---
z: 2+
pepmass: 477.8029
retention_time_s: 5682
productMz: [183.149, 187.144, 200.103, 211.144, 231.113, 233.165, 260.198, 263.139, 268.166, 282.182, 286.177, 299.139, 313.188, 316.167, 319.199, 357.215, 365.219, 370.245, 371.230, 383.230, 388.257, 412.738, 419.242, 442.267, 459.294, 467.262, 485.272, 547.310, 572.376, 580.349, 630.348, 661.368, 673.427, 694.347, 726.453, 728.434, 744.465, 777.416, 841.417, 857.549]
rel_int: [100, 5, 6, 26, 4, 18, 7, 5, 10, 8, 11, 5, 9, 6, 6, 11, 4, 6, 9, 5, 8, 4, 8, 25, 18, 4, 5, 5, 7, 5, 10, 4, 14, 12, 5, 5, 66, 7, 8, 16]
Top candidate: PIATIAQLK, probability 99%
Calculated monoisotopic mass: 953.5910 Da | Precursor error: +0.3 ppm | Bonds covered: 7 of 8 | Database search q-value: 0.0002 | Measured neutral mass: 953.591 Da | Order taken from the database: L8-K9
Fragment annotation: [(183.15, "a2+"), (200.10, "int. AQ"), (211.14, "b2+"), (260.20, "y2+"), (268.17, "int. IAT-H2O"), (282.18, "b3+"), (286.18, "int. IAT"), (313.19, "int. IAQ"), (357.22, "int. ATIA"), (365.22, "b4-H2O+"), (370.25, "y3-H2O+"), (371.23, "y3-NH3+"), (383.23, "b4+"), (388.26, "y3+"), (442.27, "y4-NH3+"), (459.29, "y4+"), (572.38, "y5+"), (673.43, "y6+"), (726.45, "y7-H2O+"), (744.47, "y7+"), (857.55, "y8+")]

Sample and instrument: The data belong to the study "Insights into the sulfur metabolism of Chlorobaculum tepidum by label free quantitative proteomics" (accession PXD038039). Sample source (organism): Chlorobaculum tepidum TLS. Recorded for this sample: material: whole cell lysate; time: 40 hours post incubation. Proteins were cut into peptides with trypsin. Precursors were fragmented using HCD.